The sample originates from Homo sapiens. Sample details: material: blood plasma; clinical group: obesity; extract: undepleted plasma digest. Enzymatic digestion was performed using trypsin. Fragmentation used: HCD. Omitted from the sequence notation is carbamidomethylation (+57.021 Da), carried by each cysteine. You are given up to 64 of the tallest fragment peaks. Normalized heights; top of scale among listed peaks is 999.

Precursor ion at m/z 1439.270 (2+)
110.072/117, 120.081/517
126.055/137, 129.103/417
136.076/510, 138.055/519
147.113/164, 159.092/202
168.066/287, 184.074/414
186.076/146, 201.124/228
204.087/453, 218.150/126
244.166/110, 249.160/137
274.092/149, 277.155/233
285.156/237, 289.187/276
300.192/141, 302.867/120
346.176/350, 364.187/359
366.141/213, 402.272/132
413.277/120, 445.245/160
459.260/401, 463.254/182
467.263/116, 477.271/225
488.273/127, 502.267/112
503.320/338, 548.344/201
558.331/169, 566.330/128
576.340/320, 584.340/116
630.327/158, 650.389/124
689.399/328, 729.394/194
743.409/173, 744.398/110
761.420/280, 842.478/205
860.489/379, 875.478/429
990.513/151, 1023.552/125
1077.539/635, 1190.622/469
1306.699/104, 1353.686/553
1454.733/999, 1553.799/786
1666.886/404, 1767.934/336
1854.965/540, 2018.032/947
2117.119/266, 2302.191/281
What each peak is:
  147.113 y1 +K
  218.150 y2 +A
  289.187 y3 +A
  402.272 y4 +L
  503.320 y5 +T
  689.399 y6 +W
  875.478 y7 +W
  990.513 y8 +D
  1077.539 y9 +S
  1190.622 y10 +I
  1353.686 y11 +Y
  1454.733 y12 +T
  1553.799 y13 +V
  1666.886 y14 +L
  1767.934 y15 +T
  1854.965 y16 +S
  2018.032 y17 +Y
  2302.191 y20 +GQV
  277.155 b2 +YL
  364.187 b3 +S
  477.271 b4 +L
  576.340 b5 +V
  761.420 b7 +GQ
  860.489 b8 +V
  1023.552 b9 +Y
  129.103 y1-18
  201.124 y2-17
  346.176 b3-18
  459.260 b4-18
  558.331 b5-18
  743.409 b7-18
  744.398 b7-17
  842.478 b8-18
  1306.699 b12-18
  249.160 a2
  548.344 a5
  285.156 int. VGQ
  300.192 int. SLV
  413.277 int. LSLV
  136.076 Imm-Y
  159.092 Imm-W
Rank 1: YLSLVGQVYSTLVTYISDWWTLAAK
Probability: 0.90
Mods: none
Molecular formula: C138H205N29O38
Intensity explained: 74%
Backbone bonds with an ion: 22 of 24
From protein: Apolipoprotein B-100 (APOB, P04114)